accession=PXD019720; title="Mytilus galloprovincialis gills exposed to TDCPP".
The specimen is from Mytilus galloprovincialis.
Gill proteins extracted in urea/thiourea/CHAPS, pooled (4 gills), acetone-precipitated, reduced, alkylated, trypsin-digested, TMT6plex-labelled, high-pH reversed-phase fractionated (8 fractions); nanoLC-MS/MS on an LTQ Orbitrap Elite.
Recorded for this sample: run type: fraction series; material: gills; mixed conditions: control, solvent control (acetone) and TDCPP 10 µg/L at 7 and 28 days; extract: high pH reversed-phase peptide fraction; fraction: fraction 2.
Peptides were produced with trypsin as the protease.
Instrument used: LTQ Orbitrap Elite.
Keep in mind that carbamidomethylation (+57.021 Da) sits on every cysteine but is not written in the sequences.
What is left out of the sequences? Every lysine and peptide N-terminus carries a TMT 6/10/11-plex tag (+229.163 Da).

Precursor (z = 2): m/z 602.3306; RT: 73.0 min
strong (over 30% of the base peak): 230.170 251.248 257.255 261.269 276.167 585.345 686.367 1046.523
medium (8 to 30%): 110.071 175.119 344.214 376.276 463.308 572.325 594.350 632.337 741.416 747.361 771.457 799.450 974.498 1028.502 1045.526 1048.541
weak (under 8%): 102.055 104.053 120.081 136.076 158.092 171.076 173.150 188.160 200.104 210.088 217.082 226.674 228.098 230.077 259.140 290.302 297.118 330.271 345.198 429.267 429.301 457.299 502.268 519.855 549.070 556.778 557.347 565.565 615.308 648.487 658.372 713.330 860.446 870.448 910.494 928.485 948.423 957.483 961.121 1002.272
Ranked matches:
1. NIN(+0.98)NLETR (secure)
Modified residues: deamidation on N3 | Molecular formula: C47[13C]4H87N14[15N]O18 | Explained intensity: 30% | Bonds covered: 7 of 7 | Protein: Rootletin (MGAL_10B030738, A0A8B6DTX0) | Organism: Mytilus galloprovincialis | Order taken from the database: none
Identified fragments: 230.170 (tag ion), 686.367 (b4), 276.167 (y2), 572.325 (b3), 632.337 (y5), 175.119 (y1), 799.450 (b5), 771.457 (a5), 747.361 (y6), 344.214 (b1), 860.446 (y7), 259.140 (y2-NH3), 158.092 (y1-NH3), 615.308 (y5-NH3), 658.372 (a4), 429.301 (a2), 102.055 (immonium E), 457.299 (b2)